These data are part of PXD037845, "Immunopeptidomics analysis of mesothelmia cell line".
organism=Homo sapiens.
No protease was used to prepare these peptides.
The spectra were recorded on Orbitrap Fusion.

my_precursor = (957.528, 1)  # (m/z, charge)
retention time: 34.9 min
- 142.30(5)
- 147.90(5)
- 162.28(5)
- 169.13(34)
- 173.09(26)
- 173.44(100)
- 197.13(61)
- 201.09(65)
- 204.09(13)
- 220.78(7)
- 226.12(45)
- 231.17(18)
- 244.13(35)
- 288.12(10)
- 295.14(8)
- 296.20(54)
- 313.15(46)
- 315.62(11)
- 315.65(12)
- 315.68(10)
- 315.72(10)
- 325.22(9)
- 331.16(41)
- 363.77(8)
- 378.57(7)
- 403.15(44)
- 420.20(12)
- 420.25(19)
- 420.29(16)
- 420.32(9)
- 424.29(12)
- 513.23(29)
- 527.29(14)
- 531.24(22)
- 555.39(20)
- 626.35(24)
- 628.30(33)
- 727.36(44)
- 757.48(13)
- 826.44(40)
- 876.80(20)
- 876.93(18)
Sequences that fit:
* AESDKPVVI	99%
Modified residues: none
Calculated mass: 956.5179 Da
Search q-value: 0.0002
From protein: Beta/gamma crystallin domain-containing protein 1 (CRYBG1, Q9Y4K1)
Protein positions: 1510-1518
Protein's organism: Homo sapiens
Order not shown by the fragments: A1-E2
Peaks accounted for: 231.17 (y2+), 555.39 (y5+), 201.09 (b2+), 288.12 (b3+), 403.15 (b4+), 531.24 (b5+), 628.30 (b6+), 727.36 (b7+), 826.44 (b8+), 513.23 (b5-H2O+), 173.09 (a2+), 296.20 (internal PVV), 313.15 (internal SDK-H2O), 325.22 (internal KPV), 331.16 (internal SDK), 424.29 (internal KPVV)